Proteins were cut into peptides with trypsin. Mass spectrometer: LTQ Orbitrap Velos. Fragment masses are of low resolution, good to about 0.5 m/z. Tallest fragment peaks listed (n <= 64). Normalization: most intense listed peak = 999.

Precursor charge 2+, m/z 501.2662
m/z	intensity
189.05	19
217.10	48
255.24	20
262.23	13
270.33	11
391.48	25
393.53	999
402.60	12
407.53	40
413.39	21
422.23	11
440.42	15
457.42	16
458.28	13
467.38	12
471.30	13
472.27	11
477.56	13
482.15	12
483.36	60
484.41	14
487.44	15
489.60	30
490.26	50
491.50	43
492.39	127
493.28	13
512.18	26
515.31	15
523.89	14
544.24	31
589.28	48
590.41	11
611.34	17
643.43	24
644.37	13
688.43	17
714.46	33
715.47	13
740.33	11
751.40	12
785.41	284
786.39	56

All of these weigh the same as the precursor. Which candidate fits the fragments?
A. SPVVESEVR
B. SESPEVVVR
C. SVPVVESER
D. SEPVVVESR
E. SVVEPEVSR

(D)
Ion matches (b and y): 3 for A, 5 for B, 4 for C, 13 for D and 5 for E.

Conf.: 99%
Peak labels: 217.10 -> b2, 393.53 -> y7^2+, 413.39 -> b4, 490.26 -> y4, 492.39 -> prec-18^2+, 512.18 -> b5, 589.28 -> y5, 590.41 -> y5 13C, 785.41 -> y7, 786.39 -> y7 13C